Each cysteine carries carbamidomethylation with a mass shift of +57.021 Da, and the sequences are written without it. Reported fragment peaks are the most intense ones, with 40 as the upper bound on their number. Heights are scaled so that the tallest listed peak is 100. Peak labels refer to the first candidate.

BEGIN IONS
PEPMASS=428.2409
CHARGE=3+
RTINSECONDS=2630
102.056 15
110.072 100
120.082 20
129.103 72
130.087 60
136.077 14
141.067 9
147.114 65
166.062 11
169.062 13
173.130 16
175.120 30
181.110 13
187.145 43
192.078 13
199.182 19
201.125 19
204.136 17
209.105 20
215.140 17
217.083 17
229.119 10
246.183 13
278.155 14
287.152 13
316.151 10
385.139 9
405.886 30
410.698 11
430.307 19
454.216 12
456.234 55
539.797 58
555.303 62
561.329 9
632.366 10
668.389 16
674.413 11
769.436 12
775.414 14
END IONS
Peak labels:
147.114: y1 +K
246.183: y2 +V
561.329: y5 +DSL
674.413: y6 +L
129.103: y1-H2O
130.087: y1-NH3
215.140: y4-NH3^2
410.698: b7-NH3^2
454.216: b8-NH3^2
316.151: int. LDS
102.056: immonium E
110.072: immonium H
Leading candidate: KVDEHLDSLVK (very likely, 90%)
Elemental formula: C56H95N15O19; Calculated mass: 1281.6929 Da; Mass error: +6.2 ppm; Bond coverage: 4 of 10; Organism: Candida albicans; Residues whose order the peaks leave open: K1-H5, D7-L9

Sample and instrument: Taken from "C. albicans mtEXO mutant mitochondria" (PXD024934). The analysed material came from Candida albicans. Proteolysis was carried out with trypsin. Measured on LTQ Orbitrap Elite (HCD).